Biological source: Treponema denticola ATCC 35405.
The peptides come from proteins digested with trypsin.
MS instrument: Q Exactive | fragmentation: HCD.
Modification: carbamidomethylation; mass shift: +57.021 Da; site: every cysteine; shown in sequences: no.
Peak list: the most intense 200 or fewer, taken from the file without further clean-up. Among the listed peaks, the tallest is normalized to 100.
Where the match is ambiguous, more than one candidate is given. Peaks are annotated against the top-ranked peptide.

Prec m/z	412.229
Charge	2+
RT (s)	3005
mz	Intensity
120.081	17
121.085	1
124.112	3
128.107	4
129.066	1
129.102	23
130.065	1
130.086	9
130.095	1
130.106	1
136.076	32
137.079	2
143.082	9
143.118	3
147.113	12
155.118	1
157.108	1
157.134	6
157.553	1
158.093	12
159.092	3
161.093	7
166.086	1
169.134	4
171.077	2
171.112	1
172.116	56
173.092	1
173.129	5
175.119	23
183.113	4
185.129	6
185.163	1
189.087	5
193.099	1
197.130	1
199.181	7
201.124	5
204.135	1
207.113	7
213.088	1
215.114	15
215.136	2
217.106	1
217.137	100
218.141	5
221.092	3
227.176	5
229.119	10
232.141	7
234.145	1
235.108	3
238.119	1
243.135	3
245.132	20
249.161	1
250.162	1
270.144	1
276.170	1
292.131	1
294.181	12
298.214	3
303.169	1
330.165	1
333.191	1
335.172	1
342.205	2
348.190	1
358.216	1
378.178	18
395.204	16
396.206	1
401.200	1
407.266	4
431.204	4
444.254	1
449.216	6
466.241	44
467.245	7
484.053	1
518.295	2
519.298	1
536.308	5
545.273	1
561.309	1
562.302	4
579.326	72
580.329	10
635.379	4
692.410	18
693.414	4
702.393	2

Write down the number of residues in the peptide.
A total of 7 residues.

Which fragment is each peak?
175.119 [y1], 232.141 [y2], 395.204 [y3], 466.241 [y4], 579.326 [y5], 692.410 [y6], 245.132 [b2], 358.216 [b3], 157.108 [y1-H2O], 158.093 [y1-NH3], 215.114 [y2-NH3], 378.178 [y3-NH3], 449.216 [y4-NH3], 562.302 [y5-NH3], 217.137 [a2], 157.134 [internal-LA-CO], 185.129 [internal-LA], 193.099 [internal-YG-CO], 199.181 [internal-LL-CO], 207.113 [internal-AY-CO], 221.092 [internal-YG], 227.176 [internal-LL], 235.108 [internal-AY], 292.131 [internal-AYG], 298.214 [internal-LLA], 348.190 [internal-LAY], 136.076 [immonium Y], 137.079 [immonium Y iso1], 218.141 [a2 iso1], 396.206 [y3 iso1], 467.245 [y4 iso1], 580.329 [y5 iso1], 693.414 [y6 iso1]

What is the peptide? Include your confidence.
MLLAYGR (near certain, 99%)

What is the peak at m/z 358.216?
The peak at m/z 358.216 is b3: the first 3 residues (MLL), charge 1+.

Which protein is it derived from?
Protein-glutamate methylesterase/protein-glutamine glutaminase (cheB, P62646), residues 127 to 133.

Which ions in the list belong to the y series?
y1, y2, y3, y4, y5 and y6.